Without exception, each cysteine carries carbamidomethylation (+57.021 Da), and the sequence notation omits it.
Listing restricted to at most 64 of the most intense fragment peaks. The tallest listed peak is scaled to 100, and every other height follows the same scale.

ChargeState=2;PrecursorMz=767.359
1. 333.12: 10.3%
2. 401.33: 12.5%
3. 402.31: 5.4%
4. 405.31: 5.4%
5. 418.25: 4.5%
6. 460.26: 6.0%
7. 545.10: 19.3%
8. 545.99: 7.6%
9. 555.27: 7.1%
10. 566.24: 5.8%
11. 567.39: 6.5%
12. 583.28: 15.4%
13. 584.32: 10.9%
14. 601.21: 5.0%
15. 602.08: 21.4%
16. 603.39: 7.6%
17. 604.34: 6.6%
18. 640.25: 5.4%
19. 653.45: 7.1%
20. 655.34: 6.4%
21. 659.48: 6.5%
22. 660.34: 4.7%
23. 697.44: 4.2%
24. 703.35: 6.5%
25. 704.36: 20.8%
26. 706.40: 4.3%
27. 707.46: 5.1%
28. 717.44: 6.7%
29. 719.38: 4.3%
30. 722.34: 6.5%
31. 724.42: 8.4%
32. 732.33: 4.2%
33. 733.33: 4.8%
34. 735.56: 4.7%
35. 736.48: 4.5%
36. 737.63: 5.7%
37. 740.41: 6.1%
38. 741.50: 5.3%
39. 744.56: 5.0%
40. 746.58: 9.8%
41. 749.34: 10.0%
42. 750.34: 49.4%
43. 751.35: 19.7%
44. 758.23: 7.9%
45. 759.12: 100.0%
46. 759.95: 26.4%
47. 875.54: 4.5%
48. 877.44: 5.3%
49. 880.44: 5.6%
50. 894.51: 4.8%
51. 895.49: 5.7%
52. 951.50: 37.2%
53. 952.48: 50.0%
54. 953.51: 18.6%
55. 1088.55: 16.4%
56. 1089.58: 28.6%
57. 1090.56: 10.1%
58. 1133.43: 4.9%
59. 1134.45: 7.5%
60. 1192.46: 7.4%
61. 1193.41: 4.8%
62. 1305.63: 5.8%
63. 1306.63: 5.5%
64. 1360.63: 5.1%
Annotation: {"y3 +LLR": 401.33, "y5 +SD": 603.39, "y7 +QY": 894.51, "y8 +G": 951.50, "y9 +H": 1088.55, "y9(2+)": 545.10, "b3 +CGD": 333.12, "b5 +IH": 583.28, "b6 +G": 640.25, "b10": 1133.43, "y6-NH3": 749.34, "y7-NH3": 877.44, "b7-H2O": 750.34, "a4": 418.25, "a5": 555.27}
Shortlist:
1. CGDIHGQYSDLLR (99%)
Modified residues: only the fixed ones | Formula: C64H100N20O22S | Theoretical neutral mass: 1532.7042 Da | Matched intensity: 28% | Bonds covered: 6 of 12 | Species: Chlamydomonas reinhardtii | Observed mass: 1532.703 Da | Termini: one end was not made by the enzyme | Residues whose order the peaks leave open: C1-D3, Q7-Y8, S9-D10, L11-R13

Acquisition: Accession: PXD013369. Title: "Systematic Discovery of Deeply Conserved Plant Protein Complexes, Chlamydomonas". The sample was taken from Chlamydomonas reinhardtii. The sample: run type: fraction series; material: whole cells; fraction: 50. Digestion protease: trypsin. Fragmentation | CID. Low-resolution MS/MS; allow 0.5 m/z on fragment masses.